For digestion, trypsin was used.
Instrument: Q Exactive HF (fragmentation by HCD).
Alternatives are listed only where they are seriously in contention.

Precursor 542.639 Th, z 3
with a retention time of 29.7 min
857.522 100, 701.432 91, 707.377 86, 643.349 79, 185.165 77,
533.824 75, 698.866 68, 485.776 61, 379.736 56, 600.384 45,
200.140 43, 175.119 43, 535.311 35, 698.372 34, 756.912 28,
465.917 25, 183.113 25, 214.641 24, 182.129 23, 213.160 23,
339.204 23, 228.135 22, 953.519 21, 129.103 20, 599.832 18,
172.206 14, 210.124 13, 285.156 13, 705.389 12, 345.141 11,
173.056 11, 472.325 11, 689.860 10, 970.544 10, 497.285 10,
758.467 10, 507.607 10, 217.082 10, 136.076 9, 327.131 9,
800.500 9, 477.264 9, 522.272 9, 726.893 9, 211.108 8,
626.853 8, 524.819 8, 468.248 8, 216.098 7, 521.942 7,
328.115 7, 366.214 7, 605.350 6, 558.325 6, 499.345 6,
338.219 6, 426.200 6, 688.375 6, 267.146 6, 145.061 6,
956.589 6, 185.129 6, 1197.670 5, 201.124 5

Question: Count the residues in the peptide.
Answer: 14 residues in total.

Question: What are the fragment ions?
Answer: 175.119 = y1 | 758.467 = y6 | 379.736 = y6²⁺ | 970.544 = y8 | 485.776 = y8²⁺ | 535.311 = y9²⁺ | 599.832 = y10²⁺ | 643.349 = y11²⁺ | 707.377 = y12²⁺ | 756.912 = y13²⁺ | 213.160 = b2 | 953.519 = y8-NH3 | 477.264 = y8-NH3²⁺ | 698.372 = y12-H2O²⁺ | 698.866 = y12-NH3²⁺ | 185.165 = a2 | 183.113 = int LS-H2O | 201.124 = int LS | 216.098 = int QS | 217.082 = int SE | 327.131 = int PDN | 345.141 = int QSE | 426.200 = int VPDN

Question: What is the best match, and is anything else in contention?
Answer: IVQSEVPDNLLSRR
Est. probability: 99%
Other contenders: nothing close
Apparently also in the isolation window: QVGVTGAALLR (2+), giving 228.135 = b2 | 285.156 = b3 | 472.325 = y4 | 600.384 = y6 | 701.432 = y7 | 800.500 = y8 | 857.522 = y9 | 956.589 = y10